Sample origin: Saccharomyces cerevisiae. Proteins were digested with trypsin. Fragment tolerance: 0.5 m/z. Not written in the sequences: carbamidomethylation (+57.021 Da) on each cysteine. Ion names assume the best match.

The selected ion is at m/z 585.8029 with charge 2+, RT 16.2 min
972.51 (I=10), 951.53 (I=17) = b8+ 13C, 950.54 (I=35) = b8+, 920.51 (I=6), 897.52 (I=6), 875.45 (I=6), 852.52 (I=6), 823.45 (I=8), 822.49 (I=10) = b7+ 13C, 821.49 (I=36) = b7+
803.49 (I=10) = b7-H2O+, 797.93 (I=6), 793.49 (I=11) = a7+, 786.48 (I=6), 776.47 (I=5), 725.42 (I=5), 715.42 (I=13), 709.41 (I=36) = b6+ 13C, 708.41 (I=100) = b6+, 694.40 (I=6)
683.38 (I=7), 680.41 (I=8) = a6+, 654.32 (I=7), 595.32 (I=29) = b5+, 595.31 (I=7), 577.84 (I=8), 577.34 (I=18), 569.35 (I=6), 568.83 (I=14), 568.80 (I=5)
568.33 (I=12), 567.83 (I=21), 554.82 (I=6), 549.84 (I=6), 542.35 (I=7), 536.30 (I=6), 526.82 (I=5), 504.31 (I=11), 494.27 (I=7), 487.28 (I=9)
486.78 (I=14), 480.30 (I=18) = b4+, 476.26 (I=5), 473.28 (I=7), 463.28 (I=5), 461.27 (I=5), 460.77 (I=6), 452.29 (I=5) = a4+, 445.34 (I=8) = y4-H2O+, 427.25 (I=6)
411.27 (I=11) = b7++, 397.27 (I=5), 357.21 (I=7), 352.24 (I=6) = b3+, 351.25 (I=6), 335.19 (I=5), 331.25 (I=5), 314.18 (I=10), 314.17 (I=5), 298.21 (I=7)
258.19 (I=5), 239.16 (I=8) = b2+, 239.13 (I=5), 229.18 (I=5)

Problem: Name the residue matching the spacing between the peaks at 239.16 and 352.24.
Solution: The observed gap, 113.08, agrees with the residue mass of leucine or isoleucine (L/I), 113.08.

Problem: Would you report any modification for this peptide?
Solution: Modifications to report: none.

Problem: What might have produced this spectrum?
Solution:
1. THLQDLIETT	99%

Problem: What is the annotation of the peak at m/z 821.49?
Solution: Identity of m/z 821.49: b7+ - the first 7 residues (THLQDLI), charge 1+.

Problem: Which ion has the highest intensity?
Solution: The peak at m/z 708.41 comes from b6+, that is, the first 6 residues (THLQDL), charge 1+.